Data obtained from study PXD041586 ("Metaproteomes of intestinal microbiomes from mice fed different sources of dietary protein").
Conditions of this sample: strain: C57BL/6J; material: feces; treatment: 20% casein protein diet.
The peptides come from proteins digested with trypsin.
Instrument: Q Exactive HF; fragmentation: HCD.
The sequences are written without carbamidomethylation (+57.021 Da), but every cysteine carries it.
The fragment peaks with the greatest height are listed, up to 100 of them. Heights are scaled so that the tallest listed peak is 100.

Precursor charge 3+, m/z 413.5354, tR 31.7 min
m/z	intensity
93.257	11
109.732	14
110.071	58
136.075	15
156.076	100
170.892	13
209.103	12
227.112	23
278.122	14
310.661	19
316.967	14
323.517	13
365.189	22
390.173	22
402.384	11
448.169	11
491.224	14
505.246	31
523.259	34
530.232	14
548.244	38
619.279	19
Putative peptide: VQHASPAGTYAH [confident]
Calculated mass: 1237.5840 Da | Error: +0.3 ppm | Explained intensity: 81% | Bonds covered: 8 of 11 | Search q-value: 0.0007 | Measured neutral mass: 1237.584 Da
Peaks accounted for:
156.076 → y1
227.112 → y2
390.173 → y3
491.224 → y4
548.244 → y5
619.279 → y6
365.189 → b3
523.259 → b5
310.661 → b6(2+)
209.103 → y2-H2O
530.232 → y5-H2O
505.246 → b5-H2O
110.071 → imm. H
136.075 → imm. Y